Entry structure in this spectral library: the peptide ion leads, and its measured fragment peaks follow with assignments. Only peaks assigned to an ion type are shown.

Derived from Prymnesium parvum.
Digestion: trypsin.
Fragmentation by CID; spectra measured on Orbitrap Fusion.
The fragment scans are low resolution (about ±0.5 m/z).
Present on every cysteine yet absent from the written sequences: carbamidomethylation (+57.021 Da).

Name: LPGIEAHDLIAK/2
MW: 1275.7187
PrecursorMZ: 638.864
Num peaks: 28
211.2 44 b2
218.1 76 y2
268.2 120 b3
331.2 41 y3
353.3 157 a4
381.3 133 b4
444.3 209 y4
482.3 48 a5
492.3 79 b5-H2O
510.3 72 b5
533.8 318 y10^2+
559.4 63 y5
581.3 69 b6
582.3 999 y11^2+
629.8 703 parent-H2O^2+
767.4 241 y7
768.4 60 y7 M+1
833.4 163 b8
834.5 69 b8 M+1
896.6 518 y8
897.4 180 y8 M+1
946.5 99 b9
947.6 57 b9 M+1
1059.6 202 b10
1060.5 107 b10 M+1
1066.7 225 y10
1067.5 73 y10 M+1
1130.7 134 b11
Conf.: 99%

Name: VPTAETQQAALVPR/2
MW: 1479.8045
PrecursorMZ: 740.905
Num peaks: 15
270.4 152 a3
272.2 577 y2
371.2 483 y3
480.3 293 b5-H2O
484.3 188 y4
555.3 258 y5
581.3 999 b6-H2O
626.4 178 y6
691.4 149 y13^2+
731.8 954 parent-H2O^2+
754.5 283 y7
865.5 147 y8-NH3
997.5 233 b10
1112.6 300 y10
1209.7 266 b12
Conf.: 99%

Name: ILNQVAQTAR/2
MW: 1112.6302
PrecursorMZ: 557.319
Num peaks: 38
175.2 65 y1
199.2 146 a2
227.2 195 b2
246.2 111 y2
341.3 138 b3
347.2 254 y3
444.3 390 y8^2+
452.2 34 b4-NH3
469.3 217 b4
470.3 43 b4 M+1
475.3 316 y4
476.2 51 y4 M+1
500.8 59 y9^2+
546.3 999 y5
547.3 241 y5 M+1
551.3 55 b5-NH3
568.4 350 b5
569.4 87 b5 M+1
622.3 53 b6-NH3
623.3 10 b6-NH3 M+1
639.4 140 b6
640.4 50 b6 M+1
645.4 394 y6
646.4 102 y6 M+1
750.4 44 b7-NH3
751.4 15 b7-NH3 M+1
767.5 98 b7
768.4 25 b7 M+1
773.4 176 y7
774.4 60 y7 M+1
851.5 27 b8-NH3
868.5 56 b8
870.5 34 y8-NH3
871.4 21 y8-NH3 M+1
887.5 464 y8
888.5 216 y8 M+1
939.5 39 b9
940.5 24 b9 M+1
Conf.: 99%

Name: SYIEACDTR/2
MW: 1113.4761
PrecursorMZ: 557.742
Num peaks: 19
175.2 171 y1
223.1 419 a2
251.0 349 b2
258.1 83 y2-H2O
276.2 183 y2
364.2 278 b3
365.2 60 b3 M+1
391.2 103 y3
432.7 180 y7^2+
493.2 200 b4
494.2 64 b4 M+1
536.2 65 a5
548.7 999 parent-H2O^2+
551.1 276 y4
564.2 97 b5
622.2 372 y5
724.2 103 b6
751.2 390 y6
864.4 890 y7
Conf.: 99%